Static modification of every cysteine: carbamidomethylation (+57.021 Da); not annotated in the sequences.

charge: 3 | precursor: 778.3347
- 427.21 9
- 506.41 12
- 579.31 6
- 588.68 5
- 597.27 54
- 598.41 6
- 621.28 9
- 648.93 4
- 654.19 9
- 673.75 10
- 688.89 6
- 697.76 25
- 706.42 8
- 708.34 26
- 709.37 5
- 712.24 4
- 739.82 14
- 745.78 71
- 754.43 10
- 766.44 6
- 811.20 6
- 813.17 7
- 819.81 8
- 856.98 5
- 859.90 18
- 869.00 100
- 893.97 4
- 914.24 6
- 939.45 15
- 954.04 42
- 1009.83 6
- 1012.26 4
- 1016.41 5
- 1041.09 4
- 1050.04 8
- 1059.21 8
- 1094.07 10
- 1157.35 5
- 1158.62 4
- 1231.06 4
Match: TDPIGLDNLSMS(ph)DGESDPVYK (confidence 0.85) or TDPIGLDNLS(ph)MSDGESDPVYK (confidence 0.15)
The site of the modification is ambiguous.
Chemical formula: C95H150N23O41PS | Precursor error: +0.2 ppm | Intensity explained: 85% | Precursor neutral mass: 2331.982 Da
Ions assigned, assuming the first: b4 427.21, y4 506.41, y10++ 588.68, b6 597.27, b6 13C 598.41, y5 621.28, y12-H3PO4++ 648.93, y11++ 654.19, y12-H2O++ 688.89, y12++ 697.76, y6 708.34, y6 13C 709.37, b14-H2O++ 739.82, p-H3PO4+++ 745.78, y13++ 754.43, y14++ 811.20, y15-H3PO4++ 819.81, b16++ 856.98, y15-H2O++ 859.90, y15++ 869.00, b9 939.45, y17++ 954.04, y19-H2O++ 1050.04, y19++ 1059.21, b20++ 1094.07

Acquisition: The biological source of the sample is Arabidopsis thaliana. Cleaved with trypsin. The mass spectrometer was LTQ Orbitrap. Fragment masses are of low resolution, good to about 0.5 m/z.